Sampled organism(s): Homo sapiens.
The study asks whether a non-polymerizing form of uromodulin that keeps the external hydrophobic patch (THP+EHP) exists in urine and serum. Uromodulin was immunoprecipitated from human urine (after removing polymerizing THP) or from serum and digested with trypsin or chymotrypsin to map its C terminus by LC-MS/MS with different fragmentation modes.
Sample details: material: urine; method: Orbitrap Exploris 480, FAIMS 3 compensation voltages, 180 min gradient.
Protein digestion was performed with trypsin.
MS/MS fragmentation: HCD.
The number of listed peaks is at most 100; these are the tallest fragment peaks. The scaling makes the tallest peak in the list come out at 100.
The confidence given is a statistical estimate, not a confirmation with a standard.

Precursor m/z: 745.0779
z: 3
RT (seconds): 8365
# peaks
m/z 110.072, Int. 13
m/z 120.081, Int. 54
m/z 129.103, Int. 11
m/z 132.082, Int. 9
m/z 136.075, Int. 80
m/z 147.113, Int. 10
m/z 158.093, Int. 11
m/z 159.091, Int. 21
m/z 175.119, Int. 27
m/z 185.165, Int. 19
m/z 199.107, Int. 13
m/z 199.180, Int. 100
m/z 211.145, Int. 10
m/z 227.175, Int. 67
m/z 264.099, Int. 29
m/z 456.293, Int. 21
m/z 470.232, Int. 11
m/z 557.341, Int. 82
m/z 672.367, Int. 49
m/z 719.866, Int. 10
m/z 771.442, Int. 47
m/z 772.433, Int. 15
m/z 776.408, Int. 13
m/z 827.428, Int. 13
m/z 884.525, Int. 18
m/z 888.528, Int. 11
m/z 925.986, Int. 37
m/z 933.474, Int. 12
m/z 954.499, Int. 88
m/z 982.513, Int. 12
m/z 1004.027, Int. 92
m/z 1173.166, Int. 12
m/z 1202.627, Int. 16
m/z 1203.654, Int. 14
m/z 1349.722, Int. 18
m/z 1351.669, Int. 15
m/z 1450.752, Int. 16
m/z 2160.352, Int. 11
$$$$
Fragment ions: imm F at 120.081, y1-NH3 at 158.093, y1 at 175.119, int PT at 199.107, a2 at 199.180, int PL at 211.145, b2 at 227.175, y4 at 456.293, y5 at 557.341, y6 at 672.367, y13++ at 719.866, y7 at 771.442, y14++ at 776.408, y8 at 884.525, y17++ at 925.986, y18++ at 954.499, y19++ at 1004.027, b12 at 1202.627, b13 at 1349.722
Possible identities: {"LLVGPTTLAQEGFLVDTPLAR and a sodium ion in place of a proton (+21.982 Da), position not fixed by the fragments": "very likely"}
Protein: Glutathione hydrolase 6 (GGT6, Q6P531)
Position in protein: 201-221